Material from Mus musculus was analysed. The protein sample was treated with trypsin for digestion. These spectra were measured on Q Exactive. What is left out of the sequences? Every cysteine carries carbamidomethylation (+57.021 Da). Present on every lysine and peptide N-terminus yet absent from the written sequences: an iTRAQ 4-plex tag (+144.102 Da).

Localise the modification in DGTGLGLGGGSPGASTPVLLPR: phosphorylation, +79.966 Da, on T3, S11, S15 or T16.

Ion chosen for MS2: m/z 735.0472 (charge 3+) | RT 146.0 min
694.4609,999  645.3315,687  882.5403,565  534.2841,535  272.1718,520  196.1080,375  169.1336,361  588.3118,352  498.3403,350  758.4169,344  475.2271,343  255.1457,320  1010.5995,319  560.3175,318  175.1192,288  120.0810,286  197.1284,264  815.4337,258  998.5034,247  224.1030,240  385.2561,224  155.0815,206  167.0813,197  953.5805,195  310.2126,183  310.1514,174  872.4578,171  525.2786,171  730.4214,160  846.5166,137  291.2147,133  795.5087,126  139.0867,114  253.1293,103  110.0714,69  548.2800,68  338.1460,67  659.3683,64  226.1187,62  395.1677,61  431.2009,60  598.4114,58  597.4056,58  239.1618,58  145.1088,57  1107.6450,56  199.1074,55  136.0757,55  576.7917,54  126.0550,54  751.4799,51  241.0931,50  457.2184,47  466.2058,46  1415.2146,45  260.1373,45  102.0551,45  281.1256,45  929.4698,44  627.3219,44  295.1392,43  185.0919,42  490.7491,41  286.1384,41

Modification site S11, peptide DGTGLGLGGGS(+79.97)PGASTPVLLPR. y8 at 882.5403, y9 at 953.5805 and y10 at 1010.5995 will fit S11 but will not fit S15. The ion evidence from y8 at 882.5403, y9 at 953.5805 and y10 at 1010.5995 matches a modified S11 and not a modification on T16. A modification at S11 accounts for b5 at 588.3118, b6 at 645.3315 and b7 at 758.4169, whereas one at T3 does not.

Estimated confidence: 99%
Matched peaks: 694.4609 is y6, 645.3315 is b6, 882.5403 is y8, 272.1718 is y2, 169.1336 is internal PV-CO, 588.3118 is b5, 498.3403 is y4, 758.4169 is b7, 475.2271 is b4, 255.1457 is y2-NH3, 1010.5995 is y10, 560.3175 is a5, 175.1192 is y1, 197.1284 is internal PV, 815.4337 is b8, 998.5034 is b11-H3PO4, 385.2561 is y3, 155.0815 is internal PG, 953.5805 is y9, 310.2126 is internal PVL, 872.4578 is b9, 730.4214 is a7, 795.5087 is y7, 226.1187 is internal PGA, 597.4056 is y5, 145.1088 is whole tag, 1107.6450 is y11, 199.1074 is internal TP, 457.2184 is b4-H2O, 260.1373 is b1, 627.3219 is b6-H2O, 286.1384 is internal STP